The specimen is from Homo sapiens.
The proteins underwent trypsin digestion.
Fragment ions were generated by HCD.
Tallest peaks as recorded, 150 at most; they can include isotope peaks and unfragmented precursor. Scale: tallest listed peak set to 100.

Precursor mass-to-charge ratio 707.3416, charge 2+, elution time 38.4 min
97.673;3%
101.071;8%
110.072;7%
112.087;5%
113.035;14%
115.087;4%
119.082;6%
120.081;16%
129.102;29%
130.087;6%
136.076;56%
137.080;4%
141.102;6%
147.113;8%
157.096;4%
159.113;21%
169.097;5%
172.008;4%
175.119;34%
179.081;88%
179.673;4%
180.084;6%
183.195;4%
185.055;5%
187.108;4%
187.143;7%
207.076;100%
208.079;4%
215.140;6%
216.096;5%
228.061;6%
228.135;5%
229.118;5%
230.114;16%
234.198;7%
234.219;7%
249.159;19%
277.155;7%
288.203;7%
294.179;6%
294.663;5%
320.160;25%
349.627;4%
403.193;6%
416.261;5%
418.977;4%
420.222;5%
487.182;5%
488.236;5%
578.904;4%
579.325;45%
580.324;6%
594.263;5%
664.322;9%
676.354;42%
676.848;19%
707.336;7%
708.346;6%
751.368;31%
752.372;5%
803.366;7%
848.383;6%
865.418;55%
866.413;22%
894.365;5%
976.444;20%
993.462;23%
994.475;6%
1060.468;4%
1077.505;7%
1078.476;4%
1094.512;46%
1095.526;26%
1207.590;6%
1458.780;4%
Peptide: [+43.0058]-YITQNGDYQLR
Certainty: 0.99
Alternative assignments: n/a
Modified residues: carbamylation on the N-terminus
Error: +0.1 ppm
Backbone bonds with an ion: 9 of 10
Taxon: Homo sapiens
Measured neutral mass: 1412.669 Da
Peaks accounted for:
101.071,immonium Q
112.087,immonium R-NH3
136.076,immonium Y
137.080,immonium Y iso1
175.119,y1+
179.081,a1+
180.084,a1+ iso1
187.143,int(IT-CO)
207.076,b1+
208.079,b1+ iso1
215.140,int(IT)
230.114,int(TQ)
288.203,y2+
320.160,b2+
403.193,b3-H2O+
416.261,y3+
488.236,y8-H2O++
579.325,y4+
580.324,y4+ iso1
707.336,prec++
751.368,y6+
752.372,y6+ iso1
848.383,y7-NH3+
865.418,y7+
976.444,y8-NH3+
993.462,y8+
1077.505,y9-NH3+
1094.512,y9+